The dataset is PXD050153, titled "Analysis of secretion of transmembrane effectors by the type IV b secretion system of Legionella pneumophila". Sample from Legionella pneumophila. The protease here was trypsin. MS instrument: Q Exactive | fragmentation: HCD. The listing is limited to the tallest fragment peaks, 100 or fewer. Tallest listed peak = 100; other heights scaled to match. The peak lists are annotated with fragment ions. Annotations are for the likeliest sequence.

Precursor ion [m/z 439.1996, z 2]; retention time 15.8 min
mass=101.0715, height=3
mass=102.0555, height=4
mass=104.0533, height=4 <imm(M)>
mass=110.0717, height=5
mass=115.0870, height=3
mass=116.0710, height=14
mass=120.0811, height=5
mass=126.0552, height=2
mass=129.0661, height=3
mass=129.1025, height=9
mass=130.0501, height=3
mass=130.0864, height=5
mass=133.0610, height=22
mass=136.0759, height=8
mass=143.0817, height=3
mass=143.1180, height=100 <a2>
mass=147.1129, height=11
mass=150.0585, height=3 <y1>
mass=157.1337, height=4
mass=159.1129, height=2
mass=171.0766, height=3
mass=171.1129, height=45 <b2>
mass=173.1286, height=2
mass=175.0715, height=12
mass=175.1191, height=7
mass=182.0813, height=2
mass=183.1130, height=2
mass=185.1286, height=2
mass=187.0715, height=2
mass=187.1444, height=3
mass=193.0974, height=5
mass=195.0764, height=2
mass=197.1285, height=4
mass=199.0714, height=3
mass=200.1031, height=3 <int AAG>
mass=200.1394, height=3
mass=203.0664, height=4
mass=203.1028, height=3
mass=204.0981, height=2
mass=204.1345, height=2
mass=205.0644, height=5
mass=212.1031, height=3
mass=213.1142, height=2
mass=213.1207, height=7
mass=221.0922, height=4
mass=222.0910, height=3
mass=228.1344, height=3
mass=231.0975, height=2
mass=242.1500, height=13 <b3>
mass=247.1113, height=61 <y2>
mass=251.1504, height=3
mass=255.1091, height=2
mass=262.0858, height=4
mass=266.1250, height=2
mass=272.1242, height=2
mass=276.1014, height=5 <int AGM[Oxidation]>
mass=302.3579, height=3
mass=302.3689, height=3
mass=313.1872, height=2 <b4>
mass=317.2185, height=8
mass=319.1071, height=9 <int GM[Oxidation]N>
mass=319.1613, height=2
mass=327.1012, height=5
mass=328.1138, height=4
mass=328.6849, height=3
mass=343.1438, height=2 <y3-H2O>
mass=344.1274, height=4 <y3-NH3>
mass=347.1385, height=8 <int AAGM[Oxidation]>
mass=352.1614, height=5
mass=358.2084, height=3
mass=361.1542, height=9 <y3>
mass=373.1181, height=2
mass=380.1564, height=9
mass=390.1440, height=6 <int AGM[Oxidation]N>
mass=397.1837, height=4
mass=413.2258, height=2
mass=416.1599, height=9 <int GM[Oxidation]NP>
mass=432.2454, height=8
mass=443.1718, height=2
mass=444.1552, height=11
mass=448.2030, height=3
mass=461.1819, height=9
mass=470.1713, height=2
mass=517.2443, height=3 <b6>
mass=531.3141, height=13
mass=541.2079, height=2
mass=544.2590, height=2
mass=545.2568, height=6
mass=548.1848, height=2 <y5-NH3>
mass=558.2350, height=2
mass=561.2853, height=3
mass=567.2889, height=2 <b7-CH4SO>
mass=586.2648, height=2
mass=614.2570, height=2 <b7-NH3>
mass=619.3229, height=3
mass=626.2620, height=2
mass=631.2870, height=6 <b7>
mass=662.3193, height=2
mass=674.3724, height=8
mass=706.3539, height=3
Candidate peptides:
#1 AVAAGM[Oxidation]NPM: almost certain
PTMs: oxidation on M6
Calculated mass: 876.3834 Da
Mass error: +1.5 ppm
Backbone bonds with an ion: 6 of 8
Cleavage: one end was not made by the enzyme
Residues whose order the peaks leave open: A1-V2, G5-M6